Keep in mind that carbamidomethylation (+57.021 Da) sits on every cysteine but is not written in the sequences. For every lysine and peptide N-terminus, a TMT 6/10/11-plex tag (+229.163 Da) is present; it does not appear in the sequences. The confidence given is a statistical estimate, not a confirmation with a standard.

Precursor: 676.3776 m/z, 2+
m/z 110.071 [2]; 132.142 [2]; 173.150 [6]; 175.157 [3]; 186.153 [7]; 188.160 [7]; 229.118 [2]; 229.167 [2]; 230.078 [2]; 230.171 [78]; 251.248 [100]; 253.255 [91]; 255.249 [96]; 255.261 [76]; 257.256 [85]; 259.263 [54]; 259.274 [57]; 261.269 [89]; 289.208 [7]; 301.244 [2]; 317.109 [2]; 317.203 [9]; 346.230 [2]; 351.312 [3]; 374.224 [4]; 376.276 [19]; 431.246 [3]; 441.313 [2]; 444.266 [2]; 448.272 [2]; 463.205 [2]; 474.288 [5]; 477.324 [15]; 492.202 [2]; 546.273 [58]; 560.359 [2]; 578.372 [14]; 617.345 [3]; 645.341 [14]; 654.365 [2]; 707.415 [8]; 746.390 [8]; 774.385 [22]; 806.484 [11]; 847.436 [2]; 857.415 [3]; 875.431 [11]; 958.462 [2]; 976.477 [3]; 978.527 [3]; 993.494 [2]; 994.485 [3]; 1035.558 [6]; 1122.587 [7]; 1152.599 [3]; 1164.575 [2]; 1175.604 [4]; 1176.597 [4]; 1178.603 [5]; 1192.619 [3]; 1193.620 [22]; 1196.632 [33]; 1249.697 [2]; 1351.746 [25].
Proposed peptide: SGGDVETTK
P(correct): 99%
Close rivals: none
Chemical formula: C51[13C]8H100N12[15N]2O21
Calculated mass: 1350.7397 Da
Precursor mass error: +0.7 ppm
Explained intensity: 29%
Protein's organism: Mytilus galloprovincialis
Measured neutral mass: 1350.741 Da
Residues the ladder does not order: none
Marked peaks:
230.171: intact tag
289.208: a1
317.203: b1
346.230: a2
374.224: b2
376.276: y1
431.246: b3
477.324: y2
546.273: b4
560.359: y3-18
578.372: y3
617.345: a5
645.341: b5
707.415: y4
746.390: a6
774.385: b6
806.484: y5
847.436: a7
857.415: b7-18
875.431: b7
958.462: b8-18
976.477: b8
978.527: y7
1035.558: y8
1351.746: prec

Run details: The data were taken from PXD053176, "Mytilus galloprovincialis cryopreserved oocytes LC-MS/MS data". Source organism: Mytilus galloprovincialis. Experimental condition: material: oocytes; multiplexed conditions: seawater control, DMSO 1.5 M, ethylene glycol 1.5 M, each cryoprotectant with flash freezing or monitored slow freezing; fraction: 2. Cleaved with trypsin. Instrument of acquisition: LTQ Orbitrap Elite.